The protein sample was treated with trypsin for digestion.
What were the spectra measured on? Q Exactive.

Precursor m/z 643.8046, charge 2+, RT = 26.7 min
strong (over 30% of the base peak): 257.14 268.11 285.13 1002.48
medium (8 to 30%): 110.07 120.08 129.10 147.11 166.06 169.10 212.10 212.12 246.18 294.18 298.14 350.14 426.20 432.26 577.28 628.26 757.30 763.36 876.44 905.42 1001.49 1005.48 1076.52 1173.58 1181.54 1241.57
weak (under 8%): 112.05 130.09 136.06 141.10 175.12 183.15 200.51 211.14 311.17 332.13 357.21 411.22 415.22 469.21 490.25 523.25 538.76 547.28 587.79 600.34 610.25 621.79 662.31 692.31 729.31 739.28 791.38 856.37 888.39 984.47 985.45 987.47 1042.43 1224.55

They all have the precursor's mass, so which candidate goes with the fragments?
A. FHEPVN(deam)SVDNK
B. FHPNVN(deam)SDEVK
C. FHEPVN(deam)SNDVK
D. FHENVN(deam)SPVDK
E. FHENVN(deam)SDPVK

Answer B: FHPNVN(deam)SDEVK. Matches (b and y ions) = 3 for A, 9 for B, 4 for C, 3 for D and 4 for E.

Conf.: almost certain
What each peak is:
110.07  imm. H
120.08  imm. F
129.10  y1-18
130.09  y1-17
147.11  y1
212.10  internal PN
246.18  y2
257.14  a2
285.13  b2
311.17  internal PNV
357.21  y3-18
426.20  internal PNVN(deam)
490.25  y4
577.28  y5
628.26  internal PNVN(deam)SD
692.31  y6
791.38  y7
888.39  y8-17
905.42  y8
984.47  y9-18
985.45  y9-17
1002.48  y9